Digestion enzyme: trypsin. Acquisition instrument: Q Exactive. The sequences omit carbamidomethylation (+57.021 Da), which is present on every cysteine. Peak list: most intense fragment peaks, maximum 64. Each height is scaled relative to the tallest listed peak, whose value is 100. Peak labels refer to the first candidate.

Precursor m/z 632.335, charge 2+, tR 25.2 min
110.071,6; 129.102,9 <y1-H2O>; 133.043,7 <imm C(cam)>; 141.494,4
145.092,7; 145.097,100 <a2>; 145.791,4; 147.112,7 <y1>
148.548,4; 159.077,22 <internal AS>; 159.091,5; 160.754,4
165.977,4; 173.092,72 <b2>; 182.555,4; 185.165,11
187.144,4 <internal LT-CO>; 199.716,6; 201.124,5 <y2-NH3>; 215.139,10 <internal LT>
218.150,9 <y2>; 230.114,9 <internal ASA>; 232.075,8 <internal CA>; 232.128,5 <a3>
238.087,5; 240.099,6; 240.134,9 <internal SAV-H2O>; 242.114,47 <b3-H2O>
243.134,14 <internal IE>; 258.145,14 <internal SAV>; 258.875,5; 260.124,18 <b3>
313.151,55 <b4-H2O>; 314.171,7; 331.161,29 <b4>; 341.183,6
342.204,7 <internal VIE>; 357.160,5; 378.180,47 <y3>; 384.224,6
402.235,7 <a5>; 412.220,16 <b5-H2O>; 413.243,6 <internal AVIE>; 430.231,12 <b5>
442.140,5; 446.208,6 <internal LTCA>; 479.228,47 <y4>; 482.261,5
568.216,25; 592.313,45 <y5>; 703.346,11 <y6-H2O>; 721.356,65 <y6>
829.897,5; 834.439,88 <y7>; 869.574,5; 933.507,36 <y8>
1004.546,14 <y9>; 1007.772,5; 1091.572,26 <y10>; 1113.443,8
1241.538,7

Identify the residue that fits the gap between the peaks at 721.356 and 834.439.
The separation is 113.083, consistent with leucine or isoleucine (L/I) at residue mass 113.084.

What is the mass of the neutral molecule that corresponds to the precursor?
The value is 1262.655 Da, the product of (m/z − 1.00728) and 2.

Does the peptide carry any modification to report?
No, nothing to report.

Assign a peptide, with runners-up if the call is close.
TASAVIELTCAK
Probability correct: 0.99
Not ruled out: -

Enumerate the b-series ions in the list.
b2, b3, b4 and b5.